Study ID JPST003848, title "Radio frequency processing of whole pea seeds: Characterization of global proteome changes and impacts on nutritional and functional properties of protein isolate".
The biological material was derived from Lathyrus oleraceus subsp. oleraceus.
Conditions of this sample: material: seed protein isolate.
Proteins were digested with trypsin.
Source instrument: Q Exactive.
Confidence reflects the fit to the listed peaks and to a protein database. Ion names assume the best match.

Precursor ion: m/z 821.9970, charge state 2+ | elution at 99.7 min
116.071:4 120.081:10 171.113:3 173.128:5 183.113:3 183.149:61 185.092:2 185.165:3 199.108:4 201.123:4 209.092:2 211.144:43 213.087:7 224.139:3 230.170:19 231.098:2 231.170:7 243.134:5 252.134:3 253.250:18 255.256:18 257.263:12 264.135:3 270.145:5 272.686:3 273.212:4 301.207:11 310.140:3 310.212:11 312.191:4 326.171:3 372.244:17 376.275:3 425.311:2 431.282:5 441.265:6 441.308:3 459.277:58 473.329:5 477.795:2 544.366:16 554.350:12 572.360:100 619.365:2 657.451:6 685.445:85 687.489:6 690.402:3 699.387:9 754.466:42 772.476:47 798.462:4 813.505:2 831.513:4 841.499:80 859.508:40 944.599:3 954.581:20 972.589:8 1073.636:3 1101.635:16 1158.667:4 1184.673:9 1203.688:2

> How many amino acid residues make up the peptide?
Number of residues: 14.

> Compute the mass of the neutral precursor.
1641.979 Da, found by subtracting 1.00728 from the m/z and multiplying the difference by 2.

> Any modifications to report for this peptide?
Yes, namely a TMT 6/10/11-plex tag on the N-terminus.

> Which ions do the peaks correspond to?
171.113: int(TP-CO), 173.128: int(SI-CO), 183.113: int(SI-H2O), 183.149: int(PI-CO), 199.108: int(TP), 201.123: int(SI), 211.144: int(PI), 213.087: int(ET-H2O), 230.170: cleaved tag, 231.098: int(ET), 231.170: y2, 243.134: int(LE), 273.212: a1, 301.207: b1, 310.212: int(PIV), 312.191: int(TPI), 372.244: b2, 431.282: a3, 441.265: b3-H2O, 441.308: y4, 459.277: b3, 544.366: a4, 554.350: b4-H2O, 572.360: b4, 657.451: a5, 685.445: b5, 754.466: b6-H2O, 772.476: b6, 831.513: a7, 841.499: b7-H2O, 859.508: b7, 944.599: a8, 954.581: b8-H2O, 972.589: b8, 1073.636: a9, 1101.635: b9, 1184.673: b10-H2O

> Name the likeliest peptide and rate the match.
[+229.1629]-AASILSSLETPIVL - 0.99

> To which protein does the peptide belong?
Protein disulfide-isomerase (KIW84_052612, A0A9D4WP68, Pisum sativum), residues 73 to 86.

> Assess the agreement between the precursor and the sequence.
Calc. m/z 821.9951, error +2.4 ppm.